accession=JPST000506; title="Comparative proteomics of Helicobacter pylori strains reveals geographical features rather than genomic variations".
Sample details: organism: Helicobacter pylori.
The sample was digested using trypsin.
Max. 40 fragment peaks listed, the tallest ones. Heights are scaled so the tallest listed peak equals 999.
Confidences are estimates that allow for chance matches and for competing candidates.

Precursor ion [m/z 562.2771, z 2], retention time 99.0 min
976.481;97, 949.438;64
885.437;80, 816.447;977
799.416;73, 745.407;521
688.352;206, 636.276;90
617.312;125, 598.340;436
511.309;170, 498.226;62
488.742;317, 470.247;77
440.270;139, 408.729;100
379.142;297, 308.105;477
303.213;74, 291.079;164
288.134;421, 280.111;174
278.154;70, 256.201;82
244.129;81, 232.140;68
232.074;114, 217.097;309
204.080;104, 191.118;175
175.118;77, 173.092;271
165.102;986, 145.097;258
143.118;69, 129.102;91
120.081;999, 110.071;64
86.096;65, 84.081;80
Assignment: FC[Carbamidomethyl]AFSAHRK
Confidence: very strong
Modified residues: carbamidomethylation on C2
Molecular formula: C50H74N16O12S
Calculated mass: 1122.5393 Da
Bonds covered: 7 of 8
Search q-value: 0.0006
Observed mass: 1122.540 Da
Order not fixed by the main ion series: R8-K9
Assigned peaks: immonium K-NH3 (84.081), immonium H (110.071), immonium F (120.081), y1-H2O (129.102), int(C[Carbamidomethyl]A-CO) (204.080), int(C[Carbamidomethyl]A) (232.074), a2 (280.111), y2 (303.213), b2 (308.105), b3 (379.142), y7^2 (408.729), y3 (440.270), y8^2 (488.742), y4 (511.309), y5 (598.340), y6 (745.407), y7-NH3 (799.416), y7 (816.447), y8 (976.481)